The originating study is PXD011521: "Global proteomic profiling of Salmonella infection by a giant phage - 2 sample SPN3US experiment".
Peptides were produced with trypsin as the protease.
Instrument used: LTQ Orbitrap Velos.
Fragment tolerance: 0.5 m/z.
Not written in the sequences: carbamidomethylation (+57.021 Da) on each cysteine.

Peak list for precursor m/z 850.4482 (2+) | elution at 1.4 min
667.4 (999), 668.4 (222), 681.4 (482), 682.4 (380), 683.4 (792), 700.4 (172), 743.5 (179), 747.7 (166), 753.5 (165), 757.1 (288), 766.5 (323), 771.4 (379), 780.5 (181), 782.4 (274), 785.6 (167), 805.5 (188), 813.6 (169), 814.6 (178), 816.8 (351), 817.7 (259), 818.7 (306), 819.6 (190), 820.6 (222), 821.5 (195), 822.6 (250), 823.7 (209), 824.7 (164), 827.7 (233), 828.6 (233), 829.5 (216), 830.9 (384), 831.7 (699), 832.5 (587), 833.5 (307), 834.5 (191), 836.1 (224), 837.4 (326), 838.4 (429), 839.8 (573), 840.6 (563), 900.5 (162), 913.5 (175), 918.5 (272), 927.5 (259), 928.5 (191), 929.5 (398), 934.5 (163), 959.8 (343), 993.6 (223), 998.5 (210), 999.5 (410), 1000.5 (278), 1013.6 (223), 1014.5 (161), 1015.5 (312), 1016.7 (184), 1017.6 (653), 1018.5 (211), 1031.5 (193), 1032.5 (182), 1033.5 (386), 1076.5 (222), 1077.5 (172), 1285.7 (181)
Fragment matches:
683.4 → y5
782.4 → y6
929.5 → y7
1000.5 → y8
700.4 → b7
771.4 → b8
918.5 → b9
1017.6 → b10
753.5 → b8-H2O
900.5 → b9-H2O
999.5 → b10-H2O
1018.5 → b10 M+1
Interpretation: LVVATDTAFVP(ox)FEFK
Confidence: 30%
Runners-up: -
Precursor neutral mass: 1698.882 Da